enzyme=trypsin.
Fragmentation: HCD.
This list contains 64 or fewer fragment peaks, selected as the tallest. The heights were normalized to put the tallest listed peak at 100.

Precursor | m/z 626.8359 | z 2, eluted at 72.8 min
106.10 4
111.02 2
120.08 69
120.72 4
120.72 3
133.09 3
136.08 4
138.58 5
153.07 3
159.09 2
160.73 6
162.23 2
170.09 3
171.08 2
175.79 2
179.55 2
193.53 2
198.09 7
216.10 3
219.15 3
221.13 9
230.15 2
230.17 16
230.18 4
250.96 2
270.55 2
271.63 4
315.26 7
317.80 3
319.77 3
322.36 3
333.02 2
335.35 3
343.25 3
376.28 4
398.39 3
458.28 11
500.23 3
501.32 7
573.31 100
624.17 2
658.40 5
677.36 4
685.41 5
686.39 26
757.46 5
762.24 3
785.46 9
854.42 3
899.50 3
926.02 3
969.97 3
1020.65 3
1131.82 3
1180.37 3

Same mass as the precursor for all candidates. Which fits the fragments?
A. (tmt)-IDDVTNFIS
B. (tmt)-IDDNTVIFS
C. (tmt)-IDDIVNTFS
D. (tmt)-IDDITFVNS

C. For the b and y ions, the match counts are 3 for A, 3 for B, 6 for C and 4 for D.

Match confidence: 98%
Peak identities:
| m/z | ion |
|---|---|
| 120.08 | immonium F |
| 198.09 | int. NT-H2O |
| 216.10 | int. NT |
| 230.17 | cleaved tag |
| 315.26 | a1 |
| 343.25 | b1 |
| 458.28 | b2 |
| 573.31 | b3 |
| 658.40 | a4 |
| 686.39 | b4 |
| 757.46 | a5 |
| 785.46 | b5 |
| 899.50 | b6 |